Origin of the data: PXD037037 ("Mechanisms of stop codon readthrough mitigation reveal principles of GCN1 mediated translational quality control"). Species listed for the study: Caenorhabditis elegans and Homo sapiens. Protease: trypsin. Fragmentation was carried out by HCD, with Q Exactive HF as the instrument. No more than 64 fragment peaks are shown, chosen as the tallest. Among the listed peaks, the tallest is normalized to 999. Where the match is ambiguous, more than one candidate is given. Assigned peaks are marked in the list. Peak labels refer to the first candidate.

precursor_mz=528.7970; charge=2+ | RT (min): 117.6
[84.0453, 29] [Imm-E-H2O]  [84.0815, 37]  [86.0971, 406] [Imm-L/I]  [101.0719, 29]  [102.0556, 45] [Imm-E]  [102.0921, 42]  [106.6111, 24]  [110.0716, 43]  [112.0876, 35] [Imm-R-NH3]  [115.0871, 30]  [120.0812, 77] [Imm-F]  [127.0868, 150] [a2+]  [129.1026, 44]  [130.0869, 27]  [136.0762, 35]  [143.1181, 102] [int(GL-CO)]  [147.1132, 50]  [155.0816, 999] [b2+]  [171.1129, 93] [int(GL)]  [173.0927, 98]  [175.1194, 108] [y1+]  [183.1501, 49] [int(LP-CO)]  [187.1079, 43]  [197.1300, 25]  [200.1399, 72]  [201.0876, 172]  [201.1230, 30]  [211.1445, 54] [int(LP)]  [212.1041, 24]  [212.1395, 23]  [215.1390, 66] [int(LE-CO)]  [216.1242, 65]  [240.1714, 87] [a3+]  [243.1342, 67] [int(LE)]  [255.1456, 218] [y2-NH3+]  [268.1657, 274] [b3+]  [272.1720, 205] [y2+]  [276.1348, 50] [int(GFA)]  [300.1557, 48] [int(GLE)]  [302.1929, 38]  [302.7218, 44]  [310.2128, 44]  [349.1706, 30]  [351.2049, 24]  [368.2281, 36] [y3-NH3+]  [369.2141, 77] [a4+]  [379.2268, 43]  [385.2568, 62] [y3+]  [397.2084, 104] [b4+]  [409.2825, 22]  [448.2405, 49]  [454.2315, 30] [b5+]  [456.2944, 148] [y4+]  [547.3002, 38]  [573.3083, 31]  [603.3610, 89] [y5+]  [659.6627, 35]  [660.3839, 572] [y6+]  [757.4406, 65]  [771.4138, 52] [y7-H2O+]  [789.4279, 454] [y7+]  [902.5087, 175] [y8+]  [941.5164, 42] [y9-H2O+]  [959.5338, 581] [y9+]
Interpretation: PGLEGFALPR
Chance of being right: 99%
Molecular formula: C49H77N13O13; Precursor mass error: +2.9 ppm; Backbone bonds with an ion: 9 of 9; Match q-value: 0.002; Protein: DNA replication licensing factor mcm-5 (mcm-5, Q21902); Protein's organism: Caenorhabditis elegans; Precursor neutral mass: 1055.579 Da